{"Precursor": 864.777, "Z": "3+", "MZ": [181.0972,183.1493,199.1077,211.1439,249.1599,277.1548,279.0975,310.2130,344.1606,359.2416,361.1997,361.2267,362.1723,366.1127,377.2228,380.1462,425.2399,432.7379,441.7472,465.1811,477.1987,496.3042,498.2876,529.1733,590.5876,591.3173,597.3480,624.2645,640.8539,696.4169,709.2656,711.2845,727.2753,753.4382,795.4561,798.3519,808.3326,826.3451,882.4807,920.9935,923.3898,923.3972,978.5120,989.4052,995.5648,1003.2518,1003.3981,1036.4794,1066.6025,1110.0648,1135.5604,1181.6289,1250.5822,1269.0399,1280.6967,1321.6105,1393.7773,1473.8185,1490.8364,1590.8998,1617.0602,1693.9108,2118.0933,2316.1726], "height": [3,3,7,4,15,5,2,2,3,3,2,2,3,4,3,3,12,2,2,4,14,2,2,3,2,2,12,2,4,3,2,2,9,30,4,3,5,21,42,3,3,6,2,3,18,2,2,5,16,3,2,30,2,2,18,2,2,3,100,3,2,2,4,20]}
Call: IYPTYDFCVPIVDAIEGVTHALR
Probability: 99%
Calculated mass: 2591.3094 Da; Share of listed intensity explained: 83%; Bond coverage: 15 of 22; Protein match: Glutamate--tRNA ligase, cytoplasmic (GUS1, P46655); Protein positions: 378-400; Species: Saccharomyces cerevisiae; Precursor neutral mass: 2591.309 Da
Identified fragments: internal PT-H2O = 181.0972, internal PI-CO = 183.1493, internal PT = 199.1077, internal PI = 211.1439, a2 = 249.1599, b2 = 277.1548, internal YD = 279.0975, internal VPI = 310.2130, internal YPT-H2O = 344.1606, y3 = 359.2416, internal YPT = 362.1723, internal DFC = 366.1127, y7^2 = 377.2228, internal TYD = 380.1462, internal PIVD = 425.2399, y8-H2O^2 = 432.7379, y8^2 = 441.7472, internal DFCV = 465.1811, internal PTYD = 477.1987, y4 = 496.3042, y9^2 = 498.2876, internal YDFC = 529.1733, y11^2 = 591.3173, y5 = 597.3480, internal PTYDF = 624.2645, y12^2 = 640.8539, y6 = 696.4169, internal PTYDFC = 727.2753, y7 = 753.4382, y15^2 = 795.4561, y8 = 882.4807, y9 = 995.5648, y10 = 1066.6025, y20^2 = 1110.0648, y11 = 1181.6289, y12 = 1280.6967, y13 = 1393.7773, y14-NH3 = 1473.8185, y14 = 1490.8364, y21 = 2316.1726

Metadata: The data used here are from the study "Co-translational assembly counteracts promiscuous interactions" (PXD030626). The sample material stems from Saccharomyces cerevisiae. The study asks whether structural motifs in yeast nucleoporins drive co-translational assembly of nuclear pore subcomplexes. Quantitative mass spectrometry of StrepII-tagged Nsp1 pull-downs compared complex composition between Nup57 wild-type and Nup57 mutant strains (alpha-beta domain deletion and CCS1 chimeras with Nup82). The sample: material: affinity pull-down eluate. Proteins were subjected to digestion with trypsin. Note that the instrument was Orbitrap Fusion Lumos. The peak lists were processed by MaxQuant, which moves fragments of known charge to their 1+ m/z.